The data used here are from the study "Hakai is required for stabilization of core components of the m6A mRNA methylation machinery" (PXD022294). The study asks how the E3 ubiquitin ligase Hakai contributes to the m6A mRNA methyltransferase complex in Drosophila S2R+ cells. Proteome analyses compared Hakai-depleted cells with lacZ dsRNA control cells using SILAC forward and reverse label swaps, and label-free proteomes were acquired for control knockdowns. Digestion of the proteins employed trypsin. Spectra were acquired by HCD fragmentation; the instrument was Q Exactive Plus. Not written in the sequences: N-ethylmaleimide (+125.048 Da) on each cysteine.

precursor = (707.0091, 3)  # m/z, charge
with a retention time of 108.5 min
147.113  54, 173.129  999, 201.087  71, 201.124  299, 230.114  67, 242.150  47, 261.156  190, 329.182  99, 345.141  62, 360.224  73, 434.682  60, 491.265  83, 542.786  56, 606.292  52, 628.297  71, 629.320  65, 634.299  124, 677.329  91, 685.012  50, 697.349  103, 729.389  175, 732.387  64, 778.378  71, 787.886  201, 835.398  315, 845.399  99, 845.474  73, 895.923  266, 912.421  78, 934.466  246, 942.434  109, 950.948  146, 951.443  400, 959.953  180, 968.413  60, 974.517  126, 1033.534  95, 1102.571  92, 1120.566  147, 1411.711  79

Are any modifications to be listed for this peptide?
No, none to report.

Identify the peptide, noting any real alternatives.
- TVQTDYPGHSVVGTADMVGGK, almost certain, 99%

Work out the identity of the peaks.
y1 147.11, a2 173.13, b2 201.12, internal QT 230.11, y3 261.16, b3 329.18, internal QTD 345.14, y4 360.22, y5 491.27, y6 606.29, y13++ 629.32, b12-NH3++ 634.30, y7 677.33, y15-H2O++ 697.35, y8 778.38, y16++ 787.89, y9 835.40, y17++ 845.40, y18++ 895.92, y10 934.47, y19-H2O++ 950.95, y19-NH3++ 951.44, y19++ 959.95, y11 1033.53, y12 1120.57, y15 1411.71

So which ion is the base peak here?
It is a2 at m/z 173.129: the first 2 residues (TV), charge 1+, minus CO.

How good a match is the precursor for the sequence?
The m/z calculates to 707.0090, so the error is +0.1 ppm.

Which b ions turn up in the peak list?
b2 and b3.